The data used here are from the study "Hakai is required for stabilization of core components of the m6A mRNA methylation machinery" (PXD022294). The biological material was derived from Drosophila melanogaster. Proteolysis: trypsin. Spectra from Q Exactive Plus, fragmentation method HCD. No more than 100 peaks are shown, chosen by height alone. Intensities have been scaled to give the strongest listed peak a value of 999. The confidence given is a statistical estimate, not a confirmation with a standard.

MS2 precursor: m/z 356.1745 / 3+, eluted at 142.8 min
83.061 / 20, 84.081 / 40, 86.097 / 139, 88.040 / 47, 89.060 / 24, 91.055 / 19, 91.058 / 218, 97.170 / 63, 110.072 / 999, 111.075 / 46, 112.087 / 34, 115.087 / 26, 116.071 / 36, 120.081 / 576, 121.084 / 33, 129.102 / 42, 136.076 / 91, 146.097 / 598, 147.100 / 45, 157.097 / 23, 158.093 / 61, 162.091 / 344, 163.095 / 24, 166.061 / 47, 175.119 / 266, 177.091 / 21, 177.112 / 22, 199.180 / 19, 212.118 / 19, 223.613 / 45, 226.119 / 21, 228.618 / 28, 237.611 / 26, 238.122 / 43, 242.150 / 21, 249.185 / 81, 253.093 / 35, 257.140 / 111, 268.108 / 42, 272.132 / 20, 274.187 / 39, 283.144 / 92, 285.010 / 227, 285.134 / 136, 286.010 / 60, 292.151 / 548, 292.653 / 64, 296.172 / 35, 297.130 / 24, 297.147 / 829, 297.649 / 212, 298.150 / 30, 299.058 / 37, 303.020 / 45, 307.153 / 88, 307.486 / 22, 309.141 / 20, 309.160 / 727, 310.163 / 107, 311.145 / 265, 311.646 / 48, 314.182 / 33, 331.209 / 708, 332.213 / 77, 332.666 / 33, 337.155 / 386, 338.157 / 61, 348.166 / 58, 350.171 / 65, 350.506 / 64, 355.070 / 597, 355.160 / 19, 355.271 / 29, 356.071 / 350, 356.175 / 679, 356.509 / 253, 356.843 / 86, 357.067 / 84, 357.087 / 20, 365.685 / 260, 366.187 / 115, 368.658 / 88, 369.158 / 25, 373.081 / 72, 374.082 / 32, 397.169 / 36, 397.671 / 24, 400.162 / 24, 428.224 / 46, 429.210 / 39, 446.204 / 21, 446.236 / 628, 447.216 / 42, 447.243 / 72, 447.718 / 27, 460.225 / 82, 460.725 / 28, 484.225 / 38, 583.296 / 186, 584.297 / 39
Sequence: [Delta:H(2)C(2)]-FYFHDGVR
Posterior probability: 85%
PTMs: an acetaldehyde adduct on the N-terminus
Monoisotopic mass: 1065.5032 Da
Precursor error: -1.4 ppm
Intensity explained: 67%
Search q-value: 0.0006
From protein: FI07923p (Karybeta3, Q9VN44)
Protein positions: 714-721
Species: Drosophila melanogaster
Observed mass: 1065.502 Da
Stretches of unproven order: none
Fragment ions:
| m/z | ion |
|---|---|
| 175.119 | y1+ |
| 274.187 | y2+ |
| 331.209 | y3+ |
| 446.236 | y4+ |
| 583.296 | y5+ |
| 292.151 | y5++ |
| 365.685 | y6++ |
| 447.216 | y7++ |
| 337.155 | b2+ |
| 484.225 | b3+ |
| 311.145 | b4++ |
| 368.658 | b5++ |
| 397.169 | b6++ |
| 158.093 | y1-NH3+ |
| 314.182 | y3-NH3+ |
| 428.224 | y4-H2O+ |
| 429.210 | y4-NH3+ |
| 283.144 | y5-H2O++ |
| 146.097 | a1+ |
| 309.160 | a2+ |
| 350.171 | p-H2O+++ |
| 356.175 | p+++ |
| 129.102 | internal-GV-CO |
| 157.097 | internal-GV |
| 253.093 | internal-HD |
| 257.140 | internal-FH-CO |
| 285.134 | internal-FH |
| 400.162 | internal-FHD |
| 88.040 | imm D |
| 110.072 | imm H |
| 112.087 | imm R-NH3 |
| 120.081 | imm F |
| 136.076 | imm Y |
| 111.075 | imm H iso1 |
| 121.084 | imm F iso1 |
| 147.100 | a1+ iso1 |
| 292.653 | y5++ iso1 |
| 310.163 | a2+ iso1 |
| 311.646 | b4++ iso1 |
| 332.213 | y3+ iso1 |
| 338.157 | b2+ iso1 |
| 350.506 | p-H2O+++ iso1 |
| 356.509 | p+++ iso1 |
| 356.843 | p+++ iso2 |
| 366.187 | y6++ iso1 |
| 369.158 | b5++ iso1 |
| 397.671 | b6++ iso1 |
| 447.243 | y4+ iso1 |
| 447.718 | y7++ iso1 |
| 584.297 | y5+ iso1 |